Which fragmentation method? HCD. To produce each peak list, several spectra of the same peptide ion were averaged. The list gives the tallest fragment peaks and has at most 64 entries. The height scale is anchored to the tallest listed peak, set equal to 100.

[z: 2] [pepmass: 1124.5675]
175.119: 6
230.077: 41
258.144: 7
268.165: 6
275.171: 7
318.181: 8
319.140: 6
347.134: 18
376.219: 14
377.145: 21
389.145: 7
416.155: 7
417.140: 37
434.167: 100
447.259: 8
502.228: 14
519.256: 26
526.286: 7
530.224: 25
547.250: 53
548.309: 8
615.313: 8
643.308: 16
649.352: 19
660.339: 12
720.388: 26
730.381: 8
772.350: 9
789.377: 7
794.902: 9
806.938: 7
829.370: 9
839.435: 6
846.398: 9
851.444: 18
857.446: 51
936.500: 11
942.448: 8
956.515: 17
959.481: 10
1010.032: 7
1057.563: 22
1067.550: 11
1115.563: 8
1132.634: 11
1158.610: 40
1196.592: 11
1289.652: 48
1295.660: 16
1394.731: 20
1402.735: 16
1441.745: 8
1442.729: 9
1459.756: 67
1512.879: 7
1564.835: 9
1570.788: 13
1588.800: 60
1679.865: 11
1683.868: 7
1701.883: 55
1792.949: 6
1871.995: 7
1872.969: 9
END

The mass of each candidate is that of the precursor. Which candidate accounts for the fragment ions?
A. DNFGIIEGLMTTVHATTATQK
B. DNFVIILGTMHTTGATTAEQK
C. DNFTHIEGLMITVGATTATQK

Choose A, DNFGIIEGLMTTVHATTATQK.

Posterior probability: 99%
Peak assignments:
434.167,b4
1459.756,y14
1588.800,y15
1701.883,y16
547.250,b5
857.446,y8
1289.652,y12
230.077,b2
1158.610,y11
417.140,b4-NH3
519.256,a5
720.388,y7
530.224,b5-NH3
1057.563,y10
377.145,b3
649.352,y6
851.444,y16++
956.515,y9
1402.735,y13
643.308,b6-NH3
376.219,y3
1570.788,y15-H2O
660.339,b6
936.500,y18++
959.481,b9
846.398,b8
829.370,b8-NH3
772.350,b7-NH3
1442.729,y14-NH3
794.902,y15++
1872.969,y18 iso1
447.259,y4
1115.563,p-H2O++
730.381,y14++
548.309,y5
942.448,b9-NH3
318.181,FGI internal
1441.745,y14-H2O
789.377,b7
258.144,y2-NH3
1871.995,y18
275.171,y2
416.155,b4-H2O
1010.032,y19++
839.435,y8-H2O
319.140,NFG internal